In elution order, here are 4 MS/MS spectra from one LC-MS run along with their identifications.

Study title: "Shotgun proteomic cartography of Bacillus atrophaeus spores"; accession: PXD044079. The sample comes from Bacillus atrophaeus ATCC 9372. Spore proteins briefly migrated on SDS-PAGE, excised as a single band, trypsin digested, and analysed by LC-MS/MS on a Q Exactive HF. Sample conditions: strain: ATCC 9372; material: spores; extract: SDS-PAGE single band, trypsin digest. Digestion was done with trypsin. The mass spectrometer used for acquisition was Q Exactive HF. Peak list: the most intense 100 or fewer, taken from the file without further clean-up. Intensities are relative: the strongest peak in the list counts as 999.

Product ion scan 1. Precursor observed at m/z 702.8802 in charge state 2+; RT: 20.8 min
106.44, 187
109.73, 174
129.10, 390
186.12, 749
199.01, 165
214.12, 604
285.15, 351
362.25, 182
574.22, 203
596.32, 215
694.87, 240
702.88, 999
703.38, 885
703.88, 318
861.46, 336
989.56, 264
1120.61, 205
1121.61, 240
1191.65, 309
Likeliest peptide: NVAMKDEGVVSKK
ID confidence: 0.90
Molecular formula: C59H105N17O20S; Precursor error: +1.1 ppm; Protein: Peptidoglycan glycosyltransferase (Penicillin-binding proteins 1A and 1B) (BATR1942_09020, A0ABN3ZBA4); Precursor neutral mass: 1403.746 Da; Order taken from the database: N1-V2, D6-K13
Ion assignments:
129.10 y1-18
186.12 a2
214.12 b2
285.15 b3
596.32 y11(2+)
861.46 y8
989.56 y9
1120.61 y10
1121.61 y10+i
1191.65 y11

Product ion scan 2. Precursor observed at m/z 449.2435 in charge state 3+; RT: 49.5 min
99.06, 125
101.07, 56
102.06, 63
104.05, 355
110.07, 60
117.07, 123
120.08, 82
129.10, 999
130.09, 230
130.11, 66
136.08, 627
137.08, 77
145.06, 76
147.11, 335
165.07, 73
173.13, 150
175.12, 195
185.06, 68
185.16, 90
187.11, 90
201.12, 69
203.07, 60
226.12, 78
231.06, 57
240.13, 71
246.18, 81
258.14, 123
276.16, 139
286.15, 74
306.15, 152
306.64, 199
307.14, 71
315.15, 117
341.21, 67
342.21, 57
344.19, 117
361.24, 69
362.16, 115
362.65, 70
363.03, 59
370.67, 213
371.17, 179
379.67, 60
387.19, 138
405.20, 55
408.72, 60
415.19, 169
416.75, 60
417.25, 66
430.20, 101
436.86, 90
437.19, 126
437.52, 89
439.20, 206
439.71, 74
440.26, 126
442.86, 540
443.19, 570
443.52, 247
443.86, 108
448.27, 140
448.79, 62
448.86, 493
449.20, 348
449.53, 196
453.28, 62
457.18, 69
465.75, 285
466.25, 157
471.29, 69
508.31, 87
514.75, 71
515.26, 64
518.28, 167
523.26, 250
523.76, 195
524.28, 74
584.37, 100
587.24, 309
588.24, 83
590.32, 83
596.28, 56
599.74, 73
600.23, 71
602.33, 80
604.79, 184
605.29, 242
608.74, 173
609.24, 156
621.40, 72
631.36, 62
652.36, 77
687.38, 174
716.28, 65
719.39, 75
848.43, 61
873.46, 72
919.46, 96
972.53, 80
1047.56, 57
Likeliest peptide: MNKVNQLLEEK
ID confidence: 0.90
Molecular formula: C57H100N16O19S; Precursor error: +1.1 ppm; Protein: Permease IIC component (BATR1942_17245, A0ABM5M2N8); Precursor neutral mass: 1344.709 Da; Order taken from the database: M1-K3, N5-Q6
Ion assignments:
101.07 Q immonium
102.06 E immonium
104.05 M immonium
129.10 y1-18
130.09 y1-17
130.11 y1-18+i
147.11 y1
258.14 y2-18
276.16 y2
387.19 y3-18
405.20 y3
518.28 y4
631.36 y5
873.46 y7
972.53 y8

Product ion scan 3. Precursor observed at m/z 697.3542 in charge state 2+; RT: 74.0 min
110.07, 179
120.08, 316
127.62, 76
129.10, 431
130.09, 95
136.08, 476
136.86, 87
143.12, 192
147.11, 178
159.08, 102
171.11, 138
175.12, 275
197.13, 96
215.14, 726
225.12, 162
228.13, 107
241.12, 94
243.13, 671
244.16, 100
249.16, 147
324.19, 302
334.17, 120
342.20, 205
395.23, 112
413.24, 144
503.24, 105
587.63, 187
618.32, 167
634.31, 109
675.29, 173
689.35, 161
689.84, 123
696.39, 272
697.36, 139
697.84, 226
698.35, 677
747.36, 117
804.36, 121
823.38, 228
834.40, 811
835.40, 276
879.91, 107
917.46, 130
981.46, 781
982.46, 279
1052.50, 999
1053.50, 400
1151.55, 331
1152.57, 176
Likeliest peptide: EIVAFSEQSVER
ID confidence: 0.99
Molecular formula: C60H96N16O22; Precursor error: +3.8 ppm; Protein: Coenzyme A biosynthesis bifunctional protein CoaBC (coaBC, A0ABN3Z8F5); Precursor neutral mass: 1392.694 Da; Order taken from the database: E1-I2, Q8-E11
Ion assignments:
120.08 F immonium
143.12 internal VA-28
171.11 internal VA
175.12 y1
215.14 a2
225.12 b2-18
243.13 b2
324.19 b3-18
342.20 b3
395.23 b4-18
413.24 b4
618.32 y5
747.36 y6
834.40 y7
835.40 y7+i
981.46 y8
982.46 y8+i
1052.50 y9
1053.50 y9+i
1151.55 y10

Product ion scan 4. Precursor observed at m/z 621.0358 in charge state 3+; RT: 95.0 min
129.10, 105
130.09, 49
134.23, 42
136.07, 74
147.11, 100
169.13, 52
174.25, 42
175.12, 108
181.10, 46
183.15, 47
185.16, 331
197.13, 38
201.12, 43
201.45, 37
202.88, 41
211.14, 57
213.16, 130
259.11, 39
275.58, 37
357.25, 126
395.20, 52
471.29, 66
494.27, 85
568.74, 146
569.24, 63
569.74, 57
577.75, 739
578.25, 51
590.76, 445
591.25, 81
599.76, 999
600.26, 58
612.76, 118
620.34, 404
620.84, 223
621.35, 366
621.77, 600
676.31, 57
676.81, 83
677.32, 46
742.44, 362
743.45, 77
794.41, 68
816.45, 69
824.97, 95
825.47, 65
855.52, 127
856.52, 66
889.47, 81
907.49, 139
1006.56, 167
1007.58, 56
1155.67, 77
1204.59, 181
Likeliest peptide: IVAVSHVSNVLGTINPIK
ID confidence: 0.90
Molecular formula: C84H145N23O24; Precursor error: +1.2 ppm; Protein: Cysteine desulfurase (BATR1942_14260, A0ABM5M154); Precursor neutral mass: 1860.086 Da; Order taken from the database: I1-V2, A3-V7, S8-N9, G12-I14, P16-I17
Ion assignments:
129.10 y1-18
130.09 y1-17
147.11 y1
185.16 a2
213.16 b2
357.25 y3
395.20 internal AVSH
471.29 y4
742.44 y7
816.45 y16-17(2+)
824.97 y16(2+)
825.47 y16(2+)+i
855.52 y8
856.52 y8+i
889.47 b9-18
907.49 b9
1006.56 b10
1155.67 y11